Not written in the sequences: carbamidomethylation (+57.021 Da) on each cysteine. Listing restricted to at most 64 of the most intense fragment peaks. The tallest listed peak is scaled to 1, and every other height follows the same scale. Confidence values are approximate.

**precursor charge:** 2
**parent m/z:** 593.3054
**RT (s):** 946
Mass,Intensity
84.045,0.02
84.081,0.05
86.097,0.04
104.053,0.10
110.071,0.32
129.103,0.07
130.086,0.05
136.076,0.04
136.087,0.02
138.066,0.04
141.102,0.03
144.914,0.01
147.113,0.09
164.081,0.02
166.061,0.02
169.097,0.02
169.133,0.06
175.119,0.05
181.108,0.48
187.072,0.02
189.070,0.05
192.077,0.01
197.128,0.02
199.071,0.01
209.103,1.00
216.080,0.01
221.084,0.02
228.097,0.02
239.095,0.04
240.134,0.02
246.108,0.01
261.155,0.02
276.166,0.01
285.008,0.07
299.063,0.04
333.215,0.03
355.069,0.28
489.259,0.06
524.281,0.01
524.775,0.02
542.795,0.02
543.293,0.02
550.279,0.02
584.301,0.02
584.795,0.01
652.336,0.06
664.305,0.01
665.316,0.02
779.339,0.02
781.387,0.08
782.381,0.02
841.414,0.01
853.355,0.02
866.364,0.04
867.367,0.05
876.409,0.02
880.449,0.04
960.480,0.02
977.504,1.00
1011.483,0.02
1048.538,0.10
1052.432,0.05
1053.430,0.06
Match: HAPVEQYVSR (confidence 99%)
Calculated mass: 1184.5938 Da
Precursor mass error: +2.0 ppm
Explained intensity: 69%
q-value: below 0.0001
Protein: Neuroglian (NEZAVI_LOCUS4484, A0A9P0EAJ8)
Organism: Nezara viridula
Precursor neutral mass: 1184.596 Da
Fragment matches:
| m/z | ion |
|---|---|
| 84.045 | Imm-E-H2O |
| 110.071 | Imm-H |
| 136.076 | Imm-Y |
| 141.102 | internal-AP-CO |
| 169.097 | internal-AP |
| 169.133 | internal-PV-CO |
| 175.119 | y1 |
| 181.108 | a2 |
| 197.128 | internal-PV |
| 209.103 | b2 |
| 489.259 | y8++ |
| 524.281 | y4 |
| 524.775 | y9++ |
| 584.301 | precursor-H2O++ |
| 584.795 | precursor-NH3++ |
| 652.336 | y5 |
| 781.387 | y6 |
| 880.449 | y7 |
| 960.480 | y8-NH3 |
| 977.504 | y8 |
| 1011.483 | b9 |
| 1048.538 | y9 |
Likely co-fragmented peptide: MGESDDCITR, charge 2, m/z 592.24; its peaks: b2 189.070, y2 276.166, y5 664.305, y6 779.339, y7 866.364, y9 1052.432

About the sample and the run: Material from Nezara viridula was analysed. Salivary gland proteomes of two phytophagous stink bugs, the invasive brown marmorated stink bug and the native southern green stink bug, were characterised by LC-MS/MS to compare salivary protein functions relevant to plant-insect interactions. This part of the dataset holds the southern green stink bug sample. Digestion: trypsin. Instrument used: Q Exactive Plus.